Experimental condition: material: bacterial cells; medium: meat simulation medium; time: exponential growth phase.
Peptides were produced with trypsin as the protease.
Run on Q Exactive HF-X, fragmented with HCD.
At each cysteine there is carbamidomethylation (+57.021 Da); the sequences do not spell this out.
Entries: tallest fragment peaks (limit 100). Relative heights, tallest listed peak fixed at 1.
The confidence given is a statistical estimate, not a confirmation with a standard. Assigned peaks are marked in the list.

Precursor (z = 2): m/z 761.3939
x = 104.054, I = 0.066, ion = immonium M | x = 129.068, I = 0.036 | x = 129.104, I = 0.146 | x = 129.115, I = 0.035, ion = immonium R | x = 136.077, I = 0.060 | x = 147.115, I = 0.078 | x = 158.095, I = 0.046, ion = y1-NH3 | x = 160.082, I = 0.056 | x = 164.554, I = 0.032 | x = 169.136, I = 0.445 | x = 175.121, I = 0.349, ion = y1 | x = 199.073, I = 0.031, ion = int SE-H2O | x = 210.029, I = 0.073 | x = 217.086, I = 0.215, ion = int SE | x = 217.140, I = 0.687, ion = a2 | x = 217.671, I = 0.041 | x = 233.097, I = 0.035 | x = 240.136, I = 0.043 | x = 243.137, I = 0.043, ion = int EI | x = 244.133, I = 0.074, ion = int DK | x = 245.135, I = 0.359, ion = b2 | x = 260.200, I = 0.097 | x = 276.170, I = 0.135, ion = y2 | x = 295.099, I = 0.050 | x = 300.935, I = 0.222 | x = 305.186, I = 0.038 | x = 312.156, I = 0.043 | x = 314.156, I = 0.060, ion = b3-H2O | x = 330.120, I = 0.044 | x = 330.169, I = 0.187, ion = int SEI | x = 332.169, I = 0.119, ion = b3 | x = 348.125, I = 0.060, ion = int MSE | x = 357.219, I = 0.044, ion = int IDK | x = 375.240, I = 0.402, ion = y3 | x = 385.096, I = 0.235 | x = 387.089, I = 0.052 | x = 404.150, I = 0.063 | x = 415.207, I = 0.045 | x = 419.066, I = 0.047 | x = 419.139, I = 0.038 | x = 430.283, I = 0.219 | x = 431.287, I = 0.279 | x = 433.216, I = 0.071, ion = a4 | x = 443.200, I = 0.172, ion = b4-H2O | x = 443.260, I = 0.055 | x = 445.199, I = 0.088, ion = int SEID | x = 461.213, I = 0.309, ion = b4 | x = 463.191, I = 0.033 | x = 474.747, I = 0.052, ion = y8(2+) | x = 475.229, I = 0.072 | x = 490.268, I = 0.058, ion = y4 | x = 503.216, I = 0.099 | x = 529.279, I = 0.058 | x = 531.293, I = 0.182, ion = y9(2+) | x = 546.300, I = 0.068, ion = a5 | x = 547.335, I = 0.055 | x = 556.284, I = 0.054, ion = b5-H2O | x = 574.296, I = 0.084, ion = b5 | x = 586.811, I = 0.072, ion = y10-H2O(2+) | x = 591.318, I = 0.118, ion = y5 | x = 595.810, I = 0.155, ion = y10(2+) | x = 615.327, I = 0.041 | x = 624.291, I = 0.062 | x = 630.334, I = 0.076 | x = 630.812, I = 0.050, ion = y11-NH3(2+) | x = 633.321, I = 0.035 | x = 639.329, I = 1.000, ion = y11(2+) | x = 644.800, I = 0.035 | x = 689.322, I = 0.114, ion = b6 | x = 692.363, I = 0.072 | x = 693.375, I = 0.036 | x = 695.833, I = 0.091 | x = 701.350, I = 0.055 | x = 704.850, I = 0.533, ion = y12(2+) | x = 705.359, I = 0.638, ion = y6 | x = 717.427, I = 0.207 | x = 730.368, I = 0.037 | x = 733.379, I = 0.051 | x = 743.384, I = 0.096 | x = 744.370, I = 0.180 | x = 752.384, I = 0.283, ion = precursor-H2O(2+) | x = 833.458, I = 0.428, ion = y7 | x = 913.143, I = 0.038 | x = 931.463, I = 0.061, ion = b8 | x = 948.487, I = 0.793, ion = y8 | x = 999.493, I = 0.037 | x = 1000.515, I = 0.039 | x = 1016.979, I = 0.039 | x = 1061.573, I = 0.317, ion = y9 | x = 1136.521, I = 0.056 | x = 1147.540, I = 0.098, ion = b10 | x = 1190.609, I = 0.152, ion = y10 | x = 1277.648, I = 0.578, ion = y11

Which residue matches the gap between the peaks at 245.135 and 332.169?
The gap amounts to 87.034; the matching residue is serine (S) at residue mass 87.032.

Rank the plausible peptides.
LMSEIDKNTDVTR (99%)

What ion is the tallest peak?
The ion observed at m/z 639.329 is y11(2+). It represents the last 11 residues (SEIDKNTDVTR), charge 2+.

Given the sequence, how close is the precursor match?
A theoretical m/z of 761.3825 puts the error at +15.0 ppm.

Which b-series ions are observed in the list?
b2, b3, b4, b5, b6, b8 and b10.

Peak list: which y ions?
y1, y2, y3, y4, y5, y6, y7, y8, y9, y10, y11 and y12.